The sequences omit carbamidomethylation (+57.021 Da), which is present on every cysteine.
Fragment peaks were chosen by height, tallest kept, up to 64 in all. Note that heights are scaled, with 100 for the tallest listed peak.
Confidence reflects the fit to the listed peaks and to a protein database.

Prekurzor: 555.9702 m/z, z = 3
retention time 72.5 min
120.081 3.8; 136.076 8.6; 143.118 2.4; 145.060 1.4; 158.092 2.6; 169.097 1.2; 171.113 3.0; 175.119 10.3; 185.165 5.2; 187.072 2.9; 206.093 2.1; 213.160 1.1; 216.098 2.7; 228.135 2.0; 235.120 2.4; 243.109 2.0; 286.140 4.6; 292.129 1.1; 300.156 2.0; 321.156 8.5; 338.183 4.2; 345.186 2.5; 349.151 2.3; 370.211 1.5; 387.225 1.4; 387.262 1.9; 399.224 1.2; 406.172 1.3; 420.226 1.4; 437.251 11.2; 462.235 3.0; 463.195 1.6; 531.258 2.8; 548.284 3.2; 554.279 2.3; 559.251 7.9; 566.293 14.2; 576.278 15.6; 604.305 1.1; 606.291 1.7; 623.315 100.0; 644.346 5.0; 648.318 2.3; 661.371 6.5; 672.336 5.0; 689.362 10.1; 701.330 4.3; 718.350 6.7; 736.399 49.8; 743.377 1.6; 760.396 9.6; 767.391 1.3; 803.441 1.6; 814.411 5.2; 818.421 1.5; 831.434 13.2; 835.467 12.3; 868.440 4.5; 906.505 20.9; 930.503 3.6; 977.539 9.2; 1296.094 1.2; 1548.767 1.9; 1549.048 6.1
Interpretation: IGYQNIAAVIGEVYR [99%]
Formula: C76H120N20O22
Calculated mass: 1664.8886 Da
Precursor error: +0.1 ppm
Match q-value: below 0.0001
From protein: Cysteine desulfurase (sufS, A0AAE6M9D0)
Position in protein: 287-301
Peak labels:
175.119  y1 +R
338.183  y2 +Y
437.251  y3 +V
566.293  y4 +E
623.315  y5 +G
736.399  y6 +I
835.467  y7 +V
906.505  y8 +A
977.539  y9 +A
171.113  b2 +IG
462.235  b4 +YQ
576.278  b5 +N
689.362  b6 +I
760.396  b7 +A
831.434  b8 +A
930.503  b9 +V
158.092  y1-NH3
321.156  y2-NH3
420.226  y3-NH3
548.284  y4-H2O
606.291  y5-NH3
559.251  b5-NH3
672.336  b6-NH3
743.377  b7-NH3
814.411  b8-NH3
143.118  a2
661.371  a6
803.441  a8
185.165  int(VI-CO)
187.072  int(GE)
213.160  int(VI)
228.135  int(NI)
243.109  int(QN)
286.140  int(GEV)
292.129  int(YQ)
300.156  int(IGE)
349.151  int(GYQ)
370.211  int(NIAA)
399.224  int(VIGE)
406.172  int(YQN)
463.195  int(GYQN)
136.076  imm(Y)

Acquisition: Sample conditions: organism: Treponema phagedenis; material: cell pellet. The peptides result from digestion with trypsin. The mass spectrometer was Q Exactive.